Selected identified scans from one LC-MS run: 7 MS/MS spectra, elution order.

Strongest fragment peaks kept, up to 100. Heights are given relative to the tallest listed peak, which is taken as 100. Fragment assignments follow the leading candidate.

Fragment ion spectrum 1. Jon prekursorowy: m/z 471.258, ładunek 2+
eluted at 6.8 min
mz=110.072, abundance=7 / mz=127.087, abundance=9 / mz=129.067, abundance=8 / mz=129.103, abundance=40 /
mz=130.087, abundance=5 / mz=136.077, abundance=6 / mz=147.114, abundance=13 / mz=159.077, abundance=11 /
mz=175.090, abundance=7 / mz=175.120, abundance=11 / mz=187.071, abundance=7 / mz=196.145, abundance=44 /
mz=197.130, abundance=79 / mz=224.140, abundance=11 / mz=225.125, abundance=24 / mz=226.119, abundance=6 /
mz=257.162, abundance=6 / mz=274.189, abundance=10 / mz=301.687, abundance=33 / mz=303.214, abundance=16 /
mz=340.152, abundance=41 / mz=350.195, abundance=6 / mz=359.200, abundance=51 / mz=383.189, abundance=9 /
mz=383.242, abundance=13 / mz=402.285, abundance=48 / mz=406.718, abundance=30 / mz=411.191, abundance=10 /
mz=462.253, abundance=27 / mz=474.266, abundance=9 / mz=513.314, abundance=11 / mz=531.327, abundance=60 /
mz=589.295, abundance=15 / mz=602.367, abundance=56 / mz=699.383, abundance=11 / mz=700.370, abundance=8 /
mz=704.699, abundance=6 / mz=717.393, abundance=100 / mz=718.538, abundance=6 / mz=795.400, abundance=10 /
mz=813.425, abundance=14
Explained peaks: 147.114 (y1); 303.214 (y2); 402.285 (y3); 531.327 (y4); 602.367 (y5); 301.687 (y5 2+); 717.393 (y6); 359.200 (y6 2+); 225.125 (b2); 340.152 (b3); 411.191 (b4); 795.400 (b7); 129.103 (y1-H2O); 130.087 (y1-NH3); 513.314 (y4-H2O); 257.162 (y4-H2O 2+); 699.383 (y6-H2O); 700.370 (y6-NH3); 350.195 (y6-H2O 2+); 197.130 (a2); 462.253 (p-H2O 2+); 159.077 (int DA-CO); 187.071 (int DA)
Suggested sequence: (-17.03)-QIDAEVRK
ID confidence: firm
Chemical formula: C40H68N12O14
Bond coverage: 6 of 7

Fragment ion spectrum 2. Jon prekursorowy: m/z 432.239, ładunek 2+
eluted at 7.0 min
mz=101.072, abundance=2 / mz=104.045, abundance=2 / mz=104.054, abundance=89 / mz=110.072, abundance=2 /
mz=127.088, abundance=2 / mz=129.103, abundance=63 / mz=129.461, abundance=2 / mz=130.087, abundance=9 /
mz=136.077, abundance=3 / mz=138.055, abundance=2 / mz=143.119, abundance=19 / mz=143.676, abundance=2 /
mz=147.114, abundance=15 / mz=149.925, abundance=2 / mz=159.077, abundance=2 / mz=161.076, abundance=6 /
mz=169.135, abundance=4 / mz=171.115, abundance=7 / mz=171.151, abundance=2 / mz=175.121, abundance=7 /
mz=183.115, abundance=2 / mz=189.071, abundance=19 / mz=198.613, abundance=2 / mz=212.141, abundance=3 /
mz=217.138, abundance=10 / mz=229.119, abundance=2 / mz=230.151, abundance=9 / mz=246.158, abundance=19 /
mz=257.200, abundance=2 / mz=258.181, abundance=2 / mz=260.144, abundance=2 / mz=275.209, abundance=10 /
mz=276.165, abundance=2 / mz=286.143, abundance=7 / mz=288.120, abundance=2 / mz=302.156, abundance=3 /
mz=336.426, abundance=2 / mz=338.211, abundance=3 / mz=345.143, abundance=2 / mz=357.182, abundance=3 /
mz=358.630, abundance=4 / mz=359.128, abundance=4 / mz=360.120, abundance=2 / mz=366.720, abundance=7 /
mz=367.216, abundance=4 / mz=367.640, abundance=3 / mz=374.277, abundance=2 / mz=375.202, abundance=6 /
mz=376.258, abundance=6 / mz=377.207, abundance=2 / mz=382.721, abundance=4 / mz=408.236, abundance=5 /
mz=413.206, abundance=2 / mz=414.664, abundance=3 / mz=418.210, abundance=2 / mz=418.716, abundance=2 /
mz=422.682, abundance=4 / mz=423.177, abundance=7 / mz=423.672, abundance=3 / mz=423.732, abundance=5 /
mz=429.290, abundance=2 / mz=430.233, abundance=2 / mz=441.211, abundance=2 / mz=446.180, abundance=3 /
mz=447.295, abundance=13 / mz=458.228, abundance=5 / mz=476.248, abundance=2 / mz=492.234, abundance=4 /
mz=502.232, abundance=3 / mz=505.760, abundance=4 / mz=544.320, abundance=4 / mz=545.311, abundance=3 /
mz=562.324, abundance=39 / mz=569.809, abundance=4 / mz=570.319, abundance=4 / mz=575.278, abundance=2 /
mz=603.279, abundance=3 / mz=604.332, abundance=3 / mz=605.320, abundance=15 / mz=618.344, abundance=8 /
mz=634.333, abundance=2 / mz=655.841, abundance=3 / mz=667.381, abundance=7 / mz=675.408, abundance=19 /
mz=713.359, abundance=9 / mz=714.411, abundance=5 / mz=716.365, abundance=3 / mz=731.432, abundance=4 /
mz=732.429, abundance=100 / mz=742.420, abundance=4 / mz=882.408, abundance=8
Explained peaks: 147.114 (y1); 275.209 (y2); 376.258 (y3); 447.295 (y4); 562.324 (y5); 675.408 (y6); 338.211 (y6 2+); 732.429 (y7); 366.720 (y7 2+); 189.071 (b2); 302.156 (b3); 129.103 (y1-H2O); 130.087 (y1-NH3); 257.200 (y2-H2O); 258.181 (y2-NH3); 161.076 (a2); 143.119 (int GI-CO); 171.115 (int GI); 212.141 (int TK-H2O); 229.119 (int ID); 230.151 (int TK); 286.143 (int GID); 288.120 (int DAT); 357.182 (int GIDA); 104.054 (immonium M)
Suggested sequence: MGIDATKK
ID confidence: firm
Chemical formula: C36H66N10O12S
Bond coverage: 7 of 7

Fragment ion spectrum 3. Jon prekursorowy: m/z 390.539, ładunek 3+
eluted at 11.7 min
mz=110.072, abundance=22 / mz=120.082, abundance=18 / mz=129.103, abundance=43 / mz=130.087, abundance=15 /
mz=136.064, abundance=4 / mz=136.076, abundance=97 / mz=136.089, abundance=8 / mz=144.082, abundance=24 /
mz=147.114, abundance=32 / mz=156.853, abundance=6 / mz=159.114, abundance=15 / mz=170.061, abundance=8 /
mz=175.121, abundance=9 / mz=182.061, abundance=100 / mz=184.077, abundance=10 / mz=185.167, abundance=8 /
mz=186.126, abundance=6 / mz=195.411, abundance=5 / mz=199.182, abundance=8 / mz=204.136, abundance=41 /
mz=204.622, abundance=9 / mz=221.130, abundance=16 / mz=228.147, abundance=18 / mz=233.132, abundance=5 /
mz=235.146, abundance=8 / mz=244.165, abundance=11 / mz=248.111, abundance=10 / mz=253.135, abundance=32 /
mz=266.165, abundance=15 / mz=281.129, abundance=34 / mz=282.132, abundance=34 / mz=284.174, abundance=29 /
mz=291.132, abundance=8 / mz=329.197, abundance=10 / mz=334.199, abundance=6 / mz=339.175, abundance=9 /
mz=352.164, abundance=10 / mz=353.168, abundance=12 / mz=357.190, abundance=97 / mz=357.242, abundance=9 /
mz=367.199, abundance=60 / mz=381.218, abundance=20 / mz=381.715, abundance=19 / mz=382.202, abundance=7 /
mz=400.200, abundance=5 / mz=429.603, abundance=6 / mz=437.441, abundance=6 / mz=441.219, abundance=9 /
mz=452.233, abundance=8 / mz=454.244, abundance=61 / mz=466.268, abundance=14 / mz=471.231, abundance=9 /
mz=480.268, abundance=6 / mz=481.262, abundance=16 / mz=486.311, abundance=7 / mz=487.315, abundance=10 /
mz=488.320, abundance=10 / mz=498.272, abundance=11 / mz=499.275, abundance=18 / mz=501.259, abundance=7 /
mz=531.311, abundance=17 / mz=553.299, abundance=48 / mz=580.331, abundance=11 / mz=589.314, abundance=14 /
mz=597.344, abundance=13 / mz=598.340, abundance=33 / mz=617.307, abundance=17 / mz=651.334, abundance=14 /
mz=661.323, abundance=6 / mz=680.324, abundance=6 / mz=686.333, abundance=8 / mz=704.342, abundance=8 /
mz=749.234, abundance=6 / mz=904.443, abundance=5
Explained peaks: 147.114 (y1); 204.136 (y2); 367.199 (y3); 466.268 (y4); 553.299 (y5); 228.147 (b2); 357.190 (b3); 454.244 (b4); 617.307 (b5); 704.342 (b6); 129.103 (y1-H2O); 130.087 (y1-NH3); 186.126 (y2-H2O); 686.333 (b6-H2O); 329.197 (a3); 589.314 (a5); 136.076 (immonium Y)
Suggested sequence: RAEPYSVYGK
ID confidence: firm
Chemical formula: C53H80N14O16
Bond coverage: 8 of 9

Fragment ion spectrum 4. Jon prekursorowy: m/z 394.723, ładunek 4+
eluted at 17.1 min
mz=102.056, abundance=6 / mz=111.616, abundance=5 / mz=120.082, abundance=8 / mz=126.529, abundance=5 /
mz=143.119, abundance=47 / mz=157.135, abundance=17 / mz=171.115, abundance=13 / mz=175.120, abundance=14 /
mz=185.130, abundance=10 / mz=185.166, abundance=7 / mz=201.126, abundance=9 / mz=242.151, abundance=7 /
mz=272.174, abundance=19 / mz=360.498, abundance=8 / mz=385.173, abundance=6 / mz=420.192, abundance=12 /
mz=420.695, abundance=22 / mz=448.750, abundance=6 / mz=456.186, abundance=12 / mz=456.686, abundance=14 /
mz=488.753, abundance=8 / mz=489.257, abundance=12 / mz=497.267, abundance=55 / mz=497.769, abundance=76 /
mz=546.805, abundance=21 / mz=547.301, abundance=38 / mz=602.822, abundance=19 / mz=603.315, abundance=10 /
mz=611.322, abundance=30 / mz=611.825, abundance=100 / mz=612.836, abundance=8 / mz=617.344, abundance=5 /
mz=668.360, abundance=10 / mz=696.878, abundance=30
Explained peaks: 175.120 (y1); 611.322 (y5); 497.267 (y8 2+); 546.805 (y9 2+); 185.130 (b2); 242.151 (b3); 488.753 (y8-NH3 2+); 157.135 (a2); 102.056 (immonium E)
Suggested sequence: LAGIEVPERGEHIR
ID confidence: good
Chemical formula: C68H114N22O21
Bond coverage: 6 of 13

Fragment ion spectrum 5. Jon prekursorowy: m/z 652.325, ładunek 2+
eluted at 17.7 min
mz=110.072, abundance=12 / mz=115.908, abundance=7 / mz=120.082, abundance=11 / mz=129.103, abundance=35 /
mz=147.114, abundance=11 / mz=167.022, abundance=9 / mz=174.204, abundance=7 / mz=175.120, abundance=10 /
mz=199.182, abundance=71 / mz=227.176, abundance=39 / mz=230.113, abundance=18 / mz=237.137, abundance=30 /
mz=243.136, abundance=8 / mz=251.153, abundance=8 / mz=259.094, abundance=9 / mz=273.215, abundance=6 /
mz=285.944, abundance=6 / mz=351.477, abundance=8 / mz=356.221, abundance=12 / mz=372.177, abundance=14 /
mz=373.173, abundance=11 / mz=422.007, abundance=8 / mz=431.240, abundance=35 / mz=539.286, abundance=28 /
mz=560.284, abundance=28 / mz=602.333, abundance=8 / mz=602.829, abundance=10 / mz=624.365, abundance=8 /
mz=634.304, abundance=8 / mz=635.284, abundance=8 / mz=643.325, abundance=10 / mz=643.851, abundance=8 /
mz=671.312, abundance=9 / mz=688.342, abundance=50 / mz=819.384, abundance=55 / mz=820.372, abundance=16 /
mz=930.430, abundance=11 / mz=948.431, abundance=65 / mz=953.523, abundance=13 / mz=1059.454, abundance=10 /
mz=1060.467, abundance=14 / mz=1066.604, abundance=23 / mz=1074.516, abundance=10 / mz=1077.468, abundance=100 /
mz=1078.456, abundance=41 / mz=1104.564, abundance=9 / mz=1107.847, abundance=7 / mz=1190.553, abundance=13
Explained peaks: 175.120 (y1); 431.240 (y4); 560.284 (y5); 688.342 (y6); 819.384 (y7); 948.431 (y8); 1077.468 (y9); 1190.553 (y10); 227.176 (b2); 356.221 (b3); 930.430 (b8); 671.312 (y6-NH3); 1059.454 (y9-H2O); 199.182 (a2); 643.325 (p-H2O 2+); 243.136 (int LE); 259.094 (int EE); 372.177 (int LEE)
Suggested sequence: LLEEMQEGAQR
ID confidence: firm
Chemical formula: C53H90N16O20S
Bond coverage: 9 of 10

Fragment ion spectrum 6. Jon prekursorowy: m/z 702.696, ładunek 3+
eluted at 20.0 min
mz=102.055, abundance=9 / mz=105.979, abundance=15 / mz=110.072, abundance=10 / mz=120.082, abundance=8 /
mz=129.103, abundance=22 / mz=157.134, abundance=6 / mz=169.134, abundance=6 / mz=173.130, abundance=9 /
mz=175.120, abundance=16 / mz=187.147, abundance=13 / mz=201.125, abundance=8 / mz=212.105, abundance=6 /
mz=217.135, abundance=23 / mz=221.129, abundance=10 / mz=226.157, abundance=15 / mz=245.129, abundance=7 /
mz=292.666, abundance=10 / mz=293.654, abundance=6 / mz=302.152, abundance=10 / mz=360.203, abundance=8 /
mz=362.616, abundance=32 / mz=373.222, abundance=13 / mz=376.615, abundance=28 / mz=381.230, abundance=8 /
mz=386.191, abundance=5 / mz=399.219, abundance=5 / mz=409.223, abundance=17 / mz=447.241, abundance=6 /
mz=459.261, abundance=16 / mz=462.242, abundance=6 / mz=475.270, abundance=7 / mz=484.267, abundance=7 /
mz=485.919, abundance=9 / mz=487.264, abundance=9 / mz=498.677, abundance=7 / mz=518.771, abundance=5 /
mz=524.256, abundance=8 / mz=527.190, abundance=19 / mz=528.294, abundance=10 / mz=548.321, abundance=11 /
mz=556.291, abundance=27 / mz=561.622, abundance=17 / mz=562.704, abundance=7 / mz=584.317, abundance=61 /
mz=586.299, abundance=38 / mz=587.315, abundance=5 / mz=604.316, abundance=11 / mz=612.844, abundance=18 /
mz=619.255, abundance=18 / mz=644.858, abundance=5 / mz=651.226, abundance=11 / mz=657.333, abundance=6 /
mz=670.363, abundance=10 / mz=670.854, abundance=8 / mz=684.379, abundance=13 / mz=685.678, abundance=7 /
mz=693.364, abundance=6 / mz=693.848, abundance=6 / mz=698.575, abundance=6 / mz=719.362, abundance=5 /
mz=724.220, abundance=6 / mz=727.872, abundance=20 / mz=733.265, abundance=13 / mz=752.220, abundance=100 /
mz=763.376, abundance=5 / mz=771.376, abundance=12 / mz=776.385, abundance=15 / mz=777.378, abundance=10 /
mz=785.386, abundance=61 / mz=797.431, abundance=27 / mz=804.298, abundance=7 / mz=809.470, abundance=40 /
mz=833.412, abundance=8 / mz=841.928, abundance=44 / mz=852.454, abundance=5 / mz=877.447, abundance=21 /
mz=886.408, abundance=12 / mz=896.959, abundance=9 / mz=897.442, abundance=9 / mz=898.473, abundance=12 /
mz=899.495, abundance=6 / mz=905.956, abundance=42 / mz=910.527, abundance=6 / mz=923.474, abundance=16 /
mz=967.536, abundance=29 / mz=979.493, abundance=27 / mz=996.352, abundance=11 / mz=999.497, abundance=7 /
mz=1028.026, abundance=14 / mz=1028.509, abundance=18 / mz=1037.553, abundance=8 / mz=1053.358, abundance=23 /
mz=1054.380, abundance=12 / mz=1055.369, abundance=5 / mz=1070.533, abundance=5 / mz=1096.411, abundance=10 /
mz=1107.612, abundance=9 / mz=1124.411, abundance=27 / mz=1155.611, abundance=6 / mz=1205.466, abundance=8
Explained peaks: 175.120 (y1); 360.203 (y4); 245.129 (y5 2+); 586.299 (y6); 293.654 (y6 2+); 657.333 (y7); 771.376 (y8); 386.191 (y8 2+); 886.408 (y9); 999.497 (y10); 1070.533 (y11); 923.474 (b9); 462.242 (b9 2+); 518.771 (b10 2+); 763.376 (b7-H2O); 187.147 (a2); 102.055 (immonium E); 110.072 (immonium H)
Suggested sequence: TIVESHNAALALDNAPEGGAR
ID confidence: good
Chemical formula: C88H144N28O32
Bond coverage: 10 of 20

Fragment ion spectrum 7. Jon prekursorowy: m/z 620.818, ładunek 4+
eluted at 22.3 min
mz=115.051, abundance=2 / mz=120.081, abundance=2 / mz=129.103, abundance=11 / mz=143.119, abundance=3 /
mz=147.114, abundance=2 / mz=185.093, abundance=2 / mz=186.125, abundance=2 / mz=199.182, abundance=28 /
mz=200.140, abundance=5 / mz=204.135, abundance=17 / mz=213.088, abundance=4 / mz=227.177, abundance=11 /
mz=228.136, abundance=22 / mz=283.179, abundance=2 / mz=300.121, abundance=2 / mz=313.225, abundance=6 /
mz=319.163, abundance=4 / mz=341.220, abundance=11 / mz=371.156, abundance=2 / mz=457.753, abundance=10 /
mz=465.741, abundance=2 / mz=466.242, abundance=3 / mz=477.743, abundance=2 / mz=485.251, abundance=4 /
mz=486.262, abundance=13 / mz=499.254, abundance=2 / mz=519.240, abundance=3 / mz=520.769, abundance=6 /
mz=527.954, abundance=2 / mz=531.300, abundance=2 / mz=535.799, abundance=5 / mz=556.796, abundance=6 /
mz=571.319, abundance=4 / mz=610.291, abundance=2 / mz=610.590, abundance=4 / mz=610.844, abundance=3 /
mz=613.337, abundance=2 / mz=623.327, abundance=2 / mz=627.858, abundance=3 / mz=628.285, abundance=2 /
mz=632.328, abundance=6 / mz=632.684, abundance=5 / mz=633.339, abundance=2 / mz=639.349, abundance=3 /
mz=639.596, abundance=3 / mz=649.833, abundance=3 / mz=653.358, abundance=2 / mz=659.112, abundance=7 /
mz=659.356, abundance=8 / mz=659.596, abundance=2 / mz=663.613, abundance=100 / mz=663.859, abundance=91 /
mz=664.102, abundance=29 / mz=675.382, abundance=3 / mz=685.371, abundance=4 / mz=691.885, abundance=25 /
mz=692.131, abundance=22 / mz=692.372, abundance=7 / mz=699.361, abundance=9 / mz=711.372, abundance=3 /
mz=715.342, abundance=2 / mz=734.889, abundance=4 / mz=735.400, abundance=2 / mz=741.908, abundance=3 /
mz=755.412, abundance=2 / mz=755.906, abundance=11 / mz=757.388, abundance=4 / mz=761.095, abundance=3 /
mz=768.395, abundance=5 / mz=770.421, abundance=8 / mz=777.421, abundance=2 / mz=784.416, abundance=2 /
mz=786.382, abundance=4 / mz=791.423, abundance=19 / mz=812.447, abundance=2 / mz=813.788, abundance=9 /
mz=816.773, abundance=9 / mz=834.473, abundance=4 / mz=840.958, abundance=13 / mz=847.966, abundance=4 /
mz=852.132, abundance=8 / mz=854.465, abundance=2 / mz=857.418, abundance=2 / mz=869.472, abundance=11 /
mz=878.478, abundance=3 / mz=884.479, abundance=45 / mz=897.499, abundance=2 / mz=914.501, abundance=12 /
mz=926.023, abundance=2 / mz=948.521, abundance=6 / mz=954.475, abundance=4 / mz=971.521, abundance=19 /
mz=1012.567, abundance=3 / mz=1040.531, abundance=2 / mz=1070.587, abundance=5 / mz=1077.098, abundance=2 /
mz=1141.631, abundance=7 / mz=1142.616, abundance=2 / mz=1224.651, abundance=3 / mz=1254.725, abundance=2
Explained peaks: 715.342 (y7); 786.382 (y8); 857.418 (y9); 954.475 (y10); 477.743 (y10 2+); 623.327 (b5); 485.251 (b8 2+); 1040.531 (b9); 520.769 (b9 2+); 1224.651 (b11); 632.328 (b12-H2O 2+); 711.372 (b14-H2O 2+); 120.081 (immonium F)
Suggested sequence: RHETVFAQALAGTGSPAAGRPDAEA
ID confidence: good
Chemical formula: C105H166N34O36
Bond coverage: 8 of 24

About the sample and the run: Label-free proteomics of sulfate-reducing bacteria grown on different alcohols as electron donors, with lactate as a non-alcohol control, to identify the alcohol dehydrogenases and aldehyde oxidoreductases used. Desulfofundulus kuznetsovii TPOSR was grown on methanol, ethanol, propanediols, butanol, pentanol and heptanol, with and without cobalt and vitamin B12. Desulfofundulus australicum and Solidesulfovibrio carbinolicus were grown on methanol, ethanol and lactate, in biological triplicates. The sample: material: cells; genotype: wild type; treatment: electron donor: ethanol; dose: 20 mM; medium: sulfate basal medium with cobalt and vitamin B12; time: mid-exponential phase. The digestion used trypsin. Spectra were acquired by HCD fragmentation; the instrument was Orbitrap Exploris 480.